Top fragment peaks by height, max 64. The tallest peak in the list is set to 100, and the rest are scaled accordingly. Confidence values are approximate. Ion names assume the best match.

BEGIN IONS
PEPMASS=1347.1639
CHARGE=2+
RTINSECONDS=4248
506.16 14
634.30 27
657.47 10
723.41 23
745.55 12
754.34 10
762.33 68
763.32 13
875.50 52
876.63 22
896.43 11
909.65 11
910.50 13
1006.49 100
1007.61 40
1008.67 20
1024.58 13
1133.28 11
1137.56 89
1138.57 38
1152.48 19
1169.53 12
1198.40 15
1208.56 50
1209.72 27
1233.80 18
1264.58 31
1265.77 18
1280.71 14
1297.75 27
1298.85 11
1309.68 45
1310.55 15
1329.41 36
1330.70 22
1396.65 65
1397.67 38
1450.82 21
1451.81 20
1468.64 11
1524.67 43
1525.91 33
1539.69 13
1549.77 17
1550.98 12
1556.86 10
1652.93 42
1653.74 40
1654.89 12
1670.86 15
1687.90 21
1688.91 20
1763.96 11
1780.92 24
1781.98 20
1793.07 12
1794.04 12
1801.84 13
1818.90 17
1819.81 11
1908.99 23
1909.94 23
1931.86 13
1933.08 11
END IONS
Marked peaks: 506.16 [y4], 634.30 [y5], 762.33 [y6], 875.50 [y7], 1006.49 [y8], 1137.56 [y9], 1208.56 [y10], 1309.68 [y11], 1396.65 [y12], 1524.67 [y13], 1652.93 [y14], 1780.92 [y15], 1908.99 [y16], 1233.80 [y21++], 657.47 [b6], 1169.53 [b10], 1297.75 [b11], 1556.86 [b14], 1687.90 [b15], 1818.90 [b16], 1931.86 [b17], 896.43 [b8-NH3], 1024.58 [b9-NH3], 1152.48 [b10-NH3], 1280.71 [b11-NH3], 1468.64 [b13-NH3], 1539.69 [b14-NH3], 1670.86 [b15-NH3], 1801.84 [b16-NH3], 763.32 [y6 13C], 876.63 [y7 13C], 1007.61 [y8 13C], 1138.57 [y9 13C], 1209.72 [y10 13C], 1298.85 [b11 13C], 1310.55 [y11 13C], 1397.67 [y12 13C], 1653.74 [y14 13C], 1688.91 [b15 13C], 1781.98 [y15 13C], 1819.81 [b16 13C], 1909.94 [y16 13C]
Sequences that fit:
#1 NLAMNLQQQQQSTAMMLQQLSMR | almost certain, 99%
Mods: none | Theoretical neutral mass: 2692.2917 Da | Mass error: +8.0 ppm | Explained intensity: 76% | Bond coverage: 15 of 22 | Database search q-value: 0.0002 | Order not shown by the fragments: N1-L2, A3-L6, L20-R23

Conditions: Sample from Acidithiobacillus caldus. Enzyme: trypsin. These are CID spectra acquired on LTQ Orbitrap Elite. Low-resolution MS/MS; allow 0.5 m/z on fragment masses.